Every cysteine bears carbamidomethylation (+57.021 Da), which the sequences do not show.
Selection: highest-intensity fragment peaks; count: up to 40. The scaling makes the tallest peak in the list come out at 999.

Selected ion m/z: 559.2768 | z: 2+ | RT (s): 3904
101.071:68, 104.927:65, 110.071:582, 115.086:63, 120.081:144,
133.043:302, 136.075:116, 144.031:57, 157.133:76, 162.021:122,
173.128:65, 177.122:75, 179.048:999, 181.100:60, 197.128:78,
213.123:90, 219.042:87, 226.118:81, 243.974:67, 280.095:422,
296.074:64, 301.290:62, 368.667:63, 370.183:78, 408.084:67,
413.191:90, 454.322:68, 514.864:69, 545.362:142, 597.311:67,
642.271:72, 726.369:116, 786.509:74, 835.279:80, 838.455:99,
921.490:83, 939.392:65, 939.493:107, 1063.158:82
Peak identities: H immonium 110.071 | F immonium 120.081 | C(cam) immonium 133.043 | y1 179.048 | y2 280.095 | b4 413.191 | b6 597.311 | b9 838.455 | b10-H2O 921.490 | b10 939.493
Possible peptides: {"GFAHLAAGLTC": "likely"}
Measured neutral mass: 1116.539 Da

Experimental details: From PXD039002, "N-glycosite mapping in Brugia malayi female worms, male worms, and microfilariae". The material is from Brugia malayi. Recorded for this sample: material: whole worms; time: adult female; treatment: PNGase F deglycosylation in 18O water; extract: total tryptic peptides (no enrichment). The protease here was trypsin. The instrument in this experiment was Q Exactive; ions were fragmented by HCD.